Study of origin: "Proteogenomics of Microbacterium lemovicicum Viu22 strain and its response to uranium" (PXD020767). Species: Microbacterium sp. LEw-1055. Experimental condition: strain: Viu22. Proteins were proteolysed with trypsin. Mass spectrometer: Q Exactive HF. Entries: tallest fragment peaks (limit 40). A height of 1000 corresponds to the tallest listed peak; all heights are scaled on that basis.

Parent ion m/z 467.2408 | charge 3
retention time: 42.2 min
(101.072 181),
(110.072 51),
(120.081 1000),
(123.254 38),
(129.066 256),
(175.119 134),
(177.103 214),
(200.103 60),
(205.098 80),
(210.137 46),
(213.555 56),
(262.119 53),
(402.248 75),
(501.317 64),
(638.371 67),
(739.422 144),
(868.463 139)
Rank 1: AGGFAQETHVNIR
Certainty: 99%
Mods: none; Chemical formula: C60H94N20O19; Precursor mass error: +0.1 ppm; Intensity explained: 95%; Cleavages seen: 7 of 12; Precursor neutral mass: 1398.701 Da; Order not fixed by the main ion series: A1-G2, G3-Q6, N11-I12
Fragment ions:
101.07  a2+
110.07  Imm-H
120.08  Imm-F
129.07  b2+
175.12  y1+
177.10  GF-CO internal
200.10  AQ internal
205.10  GF internal
262.12  GGF internal
402.25  y3+
501.32  y4+
638.37  y5+
739.42  y6+
868.46  y7+